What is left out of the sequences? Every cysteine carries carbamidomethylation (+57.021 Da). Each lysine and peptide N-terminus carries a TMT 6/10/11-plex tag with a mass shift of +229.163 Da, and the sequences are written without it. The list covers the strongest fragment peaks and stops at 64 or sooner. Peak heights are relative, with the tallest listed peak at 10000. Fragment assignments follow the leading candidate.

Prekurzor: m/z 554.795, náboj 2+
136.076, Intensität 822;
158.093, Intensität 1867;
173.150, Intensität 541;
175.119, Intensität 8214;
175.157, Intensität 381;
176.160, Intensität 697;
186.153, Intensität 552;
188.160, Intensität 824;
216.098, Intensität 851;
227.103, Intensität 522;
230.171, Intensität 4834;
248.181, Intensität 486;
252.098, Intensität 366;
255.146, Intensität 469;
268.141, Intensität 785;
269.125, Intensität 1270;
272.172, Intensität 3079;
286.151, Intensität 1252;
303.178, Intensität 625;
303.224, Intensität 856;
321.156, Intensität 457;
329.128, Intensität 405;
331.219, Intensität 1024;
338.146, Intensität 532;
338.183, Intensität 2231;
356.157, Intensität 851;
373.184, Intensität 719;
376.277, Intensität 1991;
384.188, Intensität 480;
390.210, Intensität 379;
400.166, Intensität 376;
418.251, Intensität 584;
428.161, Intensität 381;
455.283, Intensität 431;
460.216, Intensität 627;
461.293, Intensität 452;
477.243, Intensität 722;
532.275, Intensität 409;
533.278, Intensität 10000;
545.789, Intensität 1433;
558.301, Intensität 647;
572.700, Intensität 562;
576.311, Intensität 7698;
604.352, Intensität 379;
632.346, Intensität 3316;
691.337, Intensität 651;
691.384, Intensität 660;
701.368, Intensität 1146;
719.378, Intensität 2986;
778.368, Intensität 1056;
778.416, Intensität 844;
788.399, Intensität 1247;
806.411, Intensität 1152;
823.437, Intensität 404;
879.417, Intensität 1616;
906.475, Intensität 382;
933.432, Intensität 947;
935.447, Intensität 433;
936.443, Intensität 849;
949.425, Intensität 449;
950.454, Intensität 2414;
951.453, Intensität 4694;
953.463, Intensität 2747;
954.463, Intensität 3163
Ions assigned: 175.119: y1 +R, 303.178: y2 +Q, 390.210: y3 +S, 477.243: y4 +S, 576.311: y5 +V, 691.337: y6 +D, 778.368: y7 +S, 331.219: b1 +T, 418.251: b2 +S, 533.278: b3 +D, 632.346: b4 +V, 719.378: b5 +S, 806.411: b6 +S, 158.093: y1-NH3, 286.151: y2-NH3, 373.184: y3-NH3, 460.216: y4-NH3, 558.301: y5-H2O, 701.368: b5-H2O, 788.399: b6-H2O, 303.224: a1, 604.352: a4, 691.384: a5, 778.416: a6, 545.789: p-H2O 2+, 216.098: int SQ, 230.171: cleaved tag
Suggested sequence: TSDVSSQR (confidence 99%)
Molecular formula: C41[13C]4H78N13[15N]O18; Matched intensity: 59%; Protein match: High affinity cAMP-specific and IBMX-insensitive 3',5'-cyclic phosphodiesterase 8A (Pde8a, O88502); Position in protein: 365-372; Measured neutral mass: 1107.575 Da; Stretches of unproven order: none

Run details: Sampled organism(s): Mus musculus. Experimental condition: material: spinal cord, Triton X-100 insoluble fraction; extract: 0.5% Triton X-100 insoluble fraction. Digest: trypsin. Data acquired on Orbitrap Fusion Lumos.